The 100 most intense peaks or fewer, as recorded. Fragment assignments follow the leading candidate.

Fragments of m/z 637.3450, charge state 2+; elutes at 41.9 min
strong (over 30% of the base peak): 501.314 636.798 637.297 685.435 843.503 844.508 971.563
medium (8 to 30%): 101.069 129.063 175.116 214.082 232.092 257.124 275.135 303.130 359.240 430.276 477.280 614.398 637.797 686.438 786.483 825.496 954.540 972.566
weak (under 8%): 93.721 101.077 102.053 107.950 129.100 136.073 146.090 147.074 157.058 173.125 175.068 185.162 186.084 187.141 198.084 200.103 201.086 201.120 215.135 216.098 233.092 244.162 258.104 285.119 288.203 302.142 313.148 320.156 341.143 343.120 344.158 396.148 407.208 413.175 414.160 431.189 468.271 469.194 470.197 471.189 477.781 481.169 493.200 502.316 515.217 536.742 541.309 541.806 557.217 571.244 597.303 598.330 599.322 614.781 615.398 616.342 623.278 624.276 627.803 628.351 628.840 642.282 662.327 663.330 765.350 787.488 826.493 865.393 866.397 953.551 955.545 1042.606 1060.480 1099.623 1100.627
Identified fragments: 101.069 Q immonium | 147.074 a2 | 157.058 b2-H2O | 175.068 b2 | 175.116 y1 | 200.103 AQ internal | 214.082 b3-H2O | 216.098 SGA internal | 232.092 b3 | 257.124 GAQ internal | 275.135 a4 | 285.119 b4-H2O | 288.203 y2 | 303.130 b4 | 344.158 SGAQ internal | 359.240 y3 | 413.175 b5-H2O | 414.160 b5-NH3 | 430.276 y4 | 431.189 b5 | 477.280 y10-H2O^2+ | 477.781 y10-H2O^2+ isotope | 501.314 y5 | 502.316 y5 isotope | 541.309 y12-H2O^2+ | 541.806 y12-H2O^2+ isotope | 571.244 b7-H2O | 614.398 y6 | 615.398 y6 isotope | 642.282 b8-H2O | 685.435 y7 | 686.438 y7 isotope | 786.483 y8 | 787.488 y8 isotope | 825.496 y9-H2O | 826.493 y9-H2O isotope | 843.503 y9 | 844.508 y9 isotope | 953.551 y10-H2O | 954.540 y10-NH3 | 955.545 y10-NH3 isotope | 971.563 y10 | 972.566 y10 isotope | 1042.606 y11 | 1099.623 y12 | 1100.627 y12 isotope
Sequence: SSGAQGTAIAAALR (confidence 99%)
PTMs: none | Calculated mass: 1272.6786 Da | Bond coverage: 12 of 13 | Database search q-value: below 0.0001 | Protein match: Coenzyme A biosynthesis bifunctional protein CoaBC (coaBC, A1B934) | Location: 237-250 | Species: Paracoccus denitrificans | Precursor neutral mass: 1272.675 Da | Order not fixed by the main ion series: none

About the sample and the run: Organism: Paracoccus denitrificans SD1. The sample: material: cells. Proteins were subjected to digestion with trypsin. Which instrument and fragmentation? Orbitrap Exploris 480 and HCD.